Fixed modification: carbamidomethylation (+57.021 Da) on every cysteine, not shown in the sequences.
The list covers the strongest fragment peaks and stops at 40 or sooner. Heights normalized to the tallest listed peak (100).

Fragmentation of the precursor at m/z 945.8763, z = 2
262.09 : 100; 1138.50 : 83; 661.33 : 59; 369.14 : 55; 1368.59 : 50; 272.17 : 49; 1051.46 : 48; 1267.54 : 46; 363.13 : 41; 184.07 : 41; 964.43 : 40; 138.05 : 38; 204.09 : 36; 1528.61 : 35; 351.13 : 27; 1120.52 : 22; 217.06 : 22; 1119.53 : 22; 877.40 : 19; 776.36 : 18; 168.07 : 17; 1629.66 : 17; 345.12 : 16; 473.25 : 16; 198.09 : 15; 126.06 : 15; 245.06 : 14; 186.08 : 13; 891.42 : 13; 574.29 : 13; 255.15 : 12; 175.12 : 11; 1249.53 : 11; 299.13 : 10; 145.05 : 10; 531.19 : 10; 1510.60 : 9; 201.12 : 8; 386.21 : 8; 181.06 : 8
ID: M[Oxidation]NTCTESSSTDSTSNPR
Assignment confidence: very high
Mods: oxidation on M1
Chemical formula: C69H115N23O35S2
Error: +0.7 ppm
Share of listed intensity explained: 67%
Cleavages seen: 15 of 16
Neutral mass: 1889.738 Da
Residues whose order the peaks leave open: M1-N2
Peak assignments:
| m/z | ion |
|---|---|
| 175.12 | y1 |
| 198.09 | b2-CH4SO |
| 245.06 | b2-NH3 |
| 255.15 | y2-NH3 |
| 262.09 | b2 |
| 272.17 | y2 |
| 299.13 | b3-CH4SO |
| 345.12 | b3-H2O |
| 363.13 | b3 |
| 386.21 | y3 |
| 473.25 | y4 |
| 574.29 | y5 |
| 661.33 | y6 |
| 776.36 | y7 |
| 877.40 | y8 |
| 964.43 | y9 |
| 1051.46 | y10 |
| 1138.50 | y11 |
| 1249.53 | y12-H2O |
| 1267.54 | y12 |
| 1368.59 | y13 |
| 1510.60 | y14-H2O |
| 1528.61 | y14 |
| 1629.66 | y15 |

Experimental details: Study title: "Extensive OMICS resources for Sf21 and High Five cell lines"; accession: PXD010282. Organisms in this study: Spodoptera frugiperda and Trichoplusia ni. Recorded for this sample: strain: Sf21; material: cells; extract: tryptic peptides, high pH reversed-phase prefractionated; method: MaxQuant Andromeda peak list, HCD FTMS. Digested with trypsin. Processing: isotope clusters collapsed and converted to charge 1; other peaks left as measured.